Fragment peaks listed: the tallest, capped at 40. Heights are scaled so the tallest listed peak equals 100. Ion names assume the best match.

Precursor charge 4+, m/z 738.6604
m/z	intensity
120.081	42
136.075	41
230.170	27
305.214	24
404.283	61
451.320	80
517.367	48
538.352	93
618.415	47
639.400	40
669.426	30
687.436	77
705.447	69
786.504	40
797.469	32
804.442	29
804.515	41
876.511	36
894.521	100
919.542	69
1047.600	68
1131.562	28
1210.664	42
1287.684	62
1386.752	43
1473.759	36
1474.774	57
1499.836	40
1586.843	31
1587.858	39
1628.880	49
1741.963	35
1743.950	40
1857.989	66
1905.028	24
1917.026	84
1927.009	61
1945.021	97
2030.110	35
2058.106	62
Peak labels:
ion	m/z
immonium Y	136.08
intact tag	305.21
b1	404.28
y1	451.32
b2	517.37
y2	538.35
b3	618.42
y3	639.40
b4-H2O	687.44
b4	705.45
b5-H2O	786.50
y5	797.47
b5	804.52
y6-H2O	876.51
y6	894.52
b6	919.54
b7	1047.60
b8	1210.66
b10	1474.77
b11	1587.86
y13	1628.88
y14	1741.96
b13	1743.95
b14	1857.99
y15	1905.03
a15	1917.03
b15-H2O	1927.01
b15	1945.02
a16	2030.11
b16	2058.11
First choice: (tmtpro)-VLTSVDQYLELVGNSLPGTTSK(tmtpro) plus a sodium ion in place of a proton (+21.982 Da), site not determined
Certainty: probable
From protein: Protein Niban 2 (Niban2, Q8R1F1) | Protein's organism: Mus musculus

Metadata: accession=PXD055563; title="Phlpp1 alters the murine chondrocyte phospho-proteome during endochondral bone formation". Organism of origin: Mus musculus. Conditions of this sample: material: chondrocytes; extract: total protein (unenriched); fraction: 06. Digestion of the proteins employed trypsin. Measurements were performed with Orbitrap Fusion Lumos as the instrument.